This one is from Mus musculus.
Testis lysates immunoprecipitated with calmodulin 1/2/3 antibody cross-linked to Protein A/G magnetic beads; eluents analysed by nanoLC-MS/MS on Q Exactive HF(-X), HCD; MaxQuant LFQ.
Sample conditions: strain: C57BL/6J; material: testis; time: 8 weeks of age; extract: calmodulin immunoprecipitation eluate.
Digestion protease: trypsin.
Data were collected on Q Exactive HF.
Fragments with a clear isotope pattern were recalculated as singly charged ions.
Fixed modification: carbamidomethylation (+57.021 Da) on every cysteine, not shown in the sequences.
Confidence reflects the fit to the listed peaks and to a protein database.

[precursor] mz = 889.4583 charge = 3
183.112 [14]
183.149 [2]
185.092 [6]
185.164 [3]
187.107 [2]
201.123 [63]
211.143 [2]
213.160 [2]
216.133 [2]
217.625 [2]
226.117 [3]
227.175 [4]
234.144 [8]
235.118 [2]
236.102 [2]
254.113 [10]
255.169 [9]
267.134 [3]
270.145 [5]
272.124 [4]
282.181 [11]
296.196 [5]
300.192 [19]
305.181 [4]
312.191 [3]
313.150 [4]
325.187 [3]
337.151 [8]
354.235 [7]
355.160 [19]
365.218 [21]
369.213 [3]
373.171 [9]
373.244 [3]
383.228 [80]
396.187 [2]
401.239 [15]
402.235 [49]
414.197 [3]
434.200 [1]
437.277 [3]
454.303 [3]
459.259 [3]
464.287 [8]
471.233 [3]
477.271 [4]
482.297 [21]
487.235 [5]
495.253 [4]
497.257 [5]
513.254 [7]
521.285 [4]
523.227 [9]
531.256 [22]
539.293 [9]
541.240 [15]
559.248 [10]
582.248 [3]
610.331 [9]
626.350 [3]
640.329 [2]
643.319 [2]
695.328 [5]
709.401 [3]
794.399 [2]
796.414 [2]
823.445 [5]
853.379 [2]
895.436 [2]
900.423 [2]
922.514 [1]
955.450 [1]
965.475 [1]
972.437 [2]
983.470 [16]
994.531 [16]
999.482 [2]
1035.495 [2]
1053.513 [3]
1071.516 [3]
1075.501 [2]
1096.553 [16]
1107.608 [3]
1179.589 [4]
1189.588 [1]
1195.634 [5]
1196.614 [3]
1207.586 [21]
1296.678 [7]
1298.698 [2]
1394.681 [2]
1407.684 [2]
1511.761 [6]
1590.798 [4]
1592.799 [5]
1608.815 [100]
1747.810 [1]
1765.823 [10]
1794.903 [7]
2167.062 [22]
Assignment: SLVTVPSSTWPSQTVICNVAHPASK
Match confidence: confident
Runners-up: none close
PTMs: only the fixed ones
Molecular formula: C117H188N32O37S
Calculated mass: 2665.3534 Da
Mass error: -0.1 ppm
Share of listed intensity explained: 65%
Bonds covered: 19 of 24
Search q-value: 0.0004
Specificity: one end was not made by the enzyme
Residues whose order the peaks leave open: S1-L2, S7-T9, S12-Q13, S24-K25
Explained peaks: 234.144 y2, 305.181 y3, 402.235 y4, 539.293 y5, 610.331 y6, 709.401 y7, 823.445 y8, 983.470 y9, 1096.553 y10, 1195.634 y11, 1296.678 y12, 1511.761 y14, 1608.815 y15, 1794.903 y16, 1035.495 y19++, 2167.062 y20, 201.123 b2, 300.192 b3, 401.239 b4, 216.133 y2-H2O, 521.285 y5-H2O, 640.329 y12-NH3++, 1590.798 y15-H2O, 183.112 b2-H2O, 282.181 b3-H2O, 383.228 b4-H2O, 482.297 b5-H2O, 373.244 a4, 185.092 PS internal, 185.164 LV-CO internal, 213.160 LV internal, 235.118 HP internal, 254.113 PSS-H2O internal, 272.124 PSS internal, 313.150 PSQ internal, 373.171 PSST internal, 414.197 PSQT internal, 487.235 VICN internal, 559.248 PSSTW internal, 626.350 PSQTVI internal